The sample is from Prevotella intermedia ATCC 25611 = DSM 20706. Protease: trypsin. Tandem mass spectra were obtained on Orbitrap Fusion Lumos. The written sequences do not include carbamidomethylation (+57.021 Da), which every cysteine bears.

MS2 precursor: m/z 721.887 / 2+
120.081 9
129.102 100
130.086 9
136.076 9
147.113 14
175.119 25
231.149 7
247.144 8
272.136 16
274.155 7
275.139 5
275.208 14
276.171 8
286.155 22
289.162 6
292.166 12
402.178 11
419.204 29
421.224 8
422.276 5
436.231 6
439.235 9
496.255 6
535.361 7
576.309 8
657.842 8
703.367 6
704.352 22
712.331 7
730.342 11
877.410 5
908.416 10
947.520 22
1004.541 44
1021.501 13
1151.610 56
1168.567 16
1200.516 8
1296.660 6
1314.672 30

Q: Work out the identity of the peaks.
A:
147.113 → y1
275.208 → y2
422.276 → y3
535.361 → y4
947.520 → y8
1004.541 → y9
1151.610 → y10
576.309 → y10++
1314.672 → y11
657.842 → y11++
292.166 → b2
439.235 → b3
496.255 → b4
908.416 → b8
1021.501 → b9
1168.567 → b10
1296.660 → b11
129.102 → y1-H2O
130.086 → y1-NH3
274.155 → b2-H2O
275.139 → b2-NH3
421.224 → b3-H2O
276.171 → int. FK
120.081 → imm F
136.076 → imm Y

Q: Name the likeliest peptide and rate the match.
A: KYFGPEGELFKK, probability 0.99

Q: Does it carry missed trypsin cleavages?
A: Cleavage was missed after K1 and K11, for a total of 2.

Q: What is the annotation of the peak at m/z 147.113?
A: It is y1 at m/z 147.113: the last residue (K), charge 1+.

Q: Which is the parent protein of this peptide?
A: Outer membrane protein H (PI172_0086, A0AAD1BFQ7), residues 103 to 114; number of other genes with the same peptide: 4.

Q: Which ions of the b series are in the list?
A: b2, b3, b4, b8, b9, b10 and b11.